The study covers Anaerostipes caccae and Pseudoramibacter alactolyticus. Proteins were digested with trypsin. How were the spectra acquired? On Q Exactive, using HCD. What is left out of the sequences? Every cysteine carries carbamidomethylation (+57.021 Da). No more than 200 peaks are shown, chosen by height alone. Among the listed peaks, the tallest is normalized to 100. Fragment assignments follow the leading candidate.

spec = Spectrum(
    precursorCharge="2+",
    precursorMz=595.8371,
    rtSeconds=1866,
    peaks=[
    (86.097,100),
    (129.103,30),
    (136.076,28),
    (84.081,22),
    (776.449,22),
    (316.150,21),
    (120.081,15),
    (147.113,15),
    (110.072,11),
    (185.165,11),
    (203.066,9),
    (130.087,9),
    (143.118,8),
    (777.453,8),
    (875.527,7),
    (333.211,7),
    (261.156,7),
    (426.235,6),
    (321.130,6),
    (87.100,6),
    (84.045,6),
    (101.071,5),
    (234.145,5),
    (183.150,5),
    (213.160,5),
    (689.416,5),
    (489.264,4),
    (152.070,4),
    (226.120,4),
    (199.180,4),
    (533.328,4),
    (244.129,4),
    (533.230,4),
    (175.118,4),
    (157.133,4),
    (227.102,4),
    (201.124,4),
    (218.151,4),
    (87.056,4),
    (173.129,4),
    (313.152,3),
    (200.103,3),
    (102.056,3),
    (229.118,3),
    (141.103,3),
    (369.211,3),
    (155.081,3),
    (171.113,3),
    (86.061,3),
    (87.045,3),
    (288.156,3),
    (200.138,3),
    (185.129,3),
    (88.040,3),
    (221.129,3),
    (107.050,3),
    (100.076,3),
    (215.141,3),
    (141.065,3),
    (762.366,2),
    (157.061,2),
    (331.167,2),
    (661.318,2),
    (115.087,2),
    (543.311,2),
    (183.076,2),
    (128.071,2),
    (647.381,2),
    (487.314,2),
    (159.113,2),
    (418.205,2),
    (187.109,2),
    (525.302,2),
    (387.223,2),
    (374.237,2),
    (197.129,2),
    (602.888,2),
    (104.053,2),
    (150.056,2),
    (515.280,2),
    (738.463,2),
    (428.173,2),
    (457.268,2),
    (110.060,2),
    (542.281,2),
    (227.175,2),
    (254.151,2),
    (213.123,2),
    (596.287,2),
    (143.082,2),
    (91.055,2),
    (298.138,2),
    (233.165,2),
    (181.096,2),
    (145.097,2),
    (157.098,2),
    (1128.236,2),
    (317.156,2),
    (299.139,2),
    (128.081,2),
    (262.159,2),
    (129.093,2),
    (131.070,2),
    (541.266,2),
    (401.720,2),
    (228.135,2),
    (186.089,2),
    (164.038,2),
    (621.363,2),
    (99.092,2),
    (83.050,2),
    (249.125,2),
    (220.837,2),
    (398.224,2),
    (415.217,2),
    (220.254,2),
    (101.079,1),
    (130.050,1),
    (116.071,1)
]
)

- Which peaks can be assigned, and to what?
  147.113 is y1, 234.145 is y2, 333.211 is y3, 533.328 is y5, 689.416 is y7, 776.449 is y8, 875.527 is y9, 203.066 is b2, 316.150 is b3, 415.217 is b4, 129.103 is y1-H2O, 130.087 is y1-NH3, 543.311 is y11-H2O^2+, 298.138 is b3-H2O, 541.266 is b6-H2O, 288.156 is a3, 387.223 is a4, 226.120 is internal-VSG-H2O, 244.129 is internal-VSG, 84.081 is immonium K-NH3, 86.097 is immonium L/I, 88.040 is immonium D, 87.100 is immonium L/I M+1, 317.156 is b3 M+1, 777.453 is y8 M+1

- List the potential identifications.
  SDLVSGVSIVSK
Estimated probability: 0.99

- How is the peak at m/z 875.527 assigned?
  m/z 875.527 is due to y9, that is, the last 9 residues (VSGVSIVSK), charge 1+.

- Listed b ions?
  b2, b3 and b4.

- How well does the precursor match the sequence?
  Computed m/z 595.8350, giving +3.5 ppm error.

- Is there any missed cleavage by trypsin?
  No missed sites.